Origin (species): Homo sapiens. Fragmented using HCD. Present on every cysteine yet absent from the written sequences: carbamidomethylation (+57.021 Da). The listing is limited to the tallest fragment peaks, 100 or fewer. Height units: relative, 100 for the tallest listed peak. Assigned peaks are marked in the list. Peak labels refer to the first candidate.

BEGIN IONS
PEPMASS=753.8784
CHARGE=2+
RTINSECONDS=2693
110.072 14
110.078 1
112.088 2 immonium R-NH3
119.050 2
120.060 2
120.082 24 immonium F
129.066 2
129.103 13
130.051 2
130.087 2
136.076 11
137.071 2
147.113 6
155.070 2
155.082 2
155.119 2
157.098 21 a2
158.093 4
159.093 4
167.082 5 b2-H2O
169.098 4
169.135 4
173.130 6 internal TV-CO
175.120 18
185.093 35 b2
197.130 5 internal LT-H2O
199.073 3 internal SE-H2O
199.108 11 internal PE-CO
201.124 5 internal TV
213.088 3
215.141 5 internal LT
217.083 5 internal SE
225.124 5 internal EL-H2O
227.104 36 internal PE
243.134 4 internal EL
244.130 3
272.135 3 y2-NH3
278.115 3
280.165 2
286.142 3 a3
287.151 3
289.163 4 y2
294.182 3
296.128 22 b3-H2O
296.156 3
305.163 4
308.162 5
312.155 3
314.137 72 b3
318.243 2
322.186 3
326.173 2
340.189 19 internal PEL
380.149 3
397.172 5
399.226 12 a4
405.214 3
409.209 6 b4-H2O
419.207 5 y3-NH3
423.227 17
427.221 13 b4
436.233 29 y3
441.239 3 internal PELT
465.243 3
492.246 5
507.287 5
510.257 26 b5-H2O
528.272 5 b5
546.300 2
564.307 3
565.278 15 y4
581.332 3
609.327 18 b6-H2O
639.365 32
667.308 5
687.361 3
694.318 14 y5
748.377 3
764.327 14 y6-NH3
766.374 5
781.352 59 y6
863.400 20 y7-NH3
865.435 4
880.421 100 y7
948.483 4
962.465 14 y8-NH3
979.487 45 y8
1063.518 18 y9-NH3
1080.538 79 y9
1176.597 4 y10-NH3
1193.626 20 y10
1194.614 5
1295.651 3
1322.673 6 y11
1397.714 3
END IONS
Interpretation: SPELTVVSEEFRN (99%)
Calculated mass: 1505.7362 Da; Cleavages seen: 10 of 12; Taxon: Homo sapiens